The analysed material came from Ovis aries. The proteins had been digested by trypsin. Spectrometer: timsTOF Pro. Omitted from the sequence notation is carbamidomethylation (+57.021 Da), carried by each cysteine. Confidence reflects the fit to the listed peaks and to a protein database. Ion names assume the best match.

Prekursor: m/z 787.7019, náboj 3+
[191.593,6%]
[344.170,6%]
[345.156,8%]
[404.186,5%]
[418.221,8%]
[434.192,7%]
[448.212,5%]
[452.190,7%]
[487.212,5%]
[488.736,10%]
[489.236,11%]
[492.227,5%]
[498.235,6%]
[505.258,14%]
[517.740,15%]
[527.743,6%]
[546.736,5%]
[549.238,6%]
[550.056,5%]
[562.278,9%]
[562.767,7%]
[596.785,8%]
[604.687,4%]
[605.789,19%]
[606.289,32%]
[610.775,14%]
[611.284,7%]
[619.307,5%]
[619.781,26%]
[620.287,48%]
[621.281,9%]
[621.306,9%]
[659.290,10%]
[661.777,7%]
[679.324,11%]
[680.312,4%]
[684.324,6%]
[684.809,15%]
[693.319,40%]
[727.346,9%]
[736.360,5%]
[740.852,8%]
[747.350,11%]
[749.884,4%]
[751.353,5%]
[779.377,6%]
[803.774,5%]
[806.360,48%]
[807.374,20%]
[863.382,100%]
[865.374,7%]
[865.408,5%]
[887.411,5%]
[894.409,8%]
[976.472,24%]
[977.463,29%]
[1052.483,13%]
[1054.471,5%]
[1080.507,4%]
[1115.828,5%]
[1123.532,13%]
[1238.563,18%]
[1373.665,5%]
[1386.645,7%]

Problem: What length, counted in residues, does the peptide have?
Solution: Its length is 20 residues.

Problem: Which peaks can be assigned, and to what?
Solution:
863.382	y7
620.287	y5
806.360	y6
693.319	b12++
977.463	b9-H2O
619.781	b11++
976.472	y8
1238.563	b11
517.740	b10-H2O++
684.809	b12-NH3++
610.775	b11-H2O++
505.258	y4
1052.483	b10
1123.532	y9
747.350	b7
489.236	b9-H2O++
488.736	y8++
562.278	y9++
345.156	internal TGW
894.409	b8
418.221	y3
740.852	b13-H2O++
452.190	b4
549.238	b5
684.324	b12-H2O++
498.235	b9++
344.170	y2-NH3
492.227	internal FTGW

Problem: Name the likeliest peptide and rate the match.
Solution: QGHEPPTFTGWFLGWDSGRW [0.99]

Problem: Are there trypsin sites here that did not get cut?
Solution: 1, namely after R19.

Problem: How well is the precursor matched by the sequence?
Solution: The error is +3.2 ppm, given a calculated m/z of 787.6994.

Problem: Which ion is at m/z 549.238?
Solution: At m/z 549.238: b5, corresponding to the first 5 residues (QGHEP), charge 1+.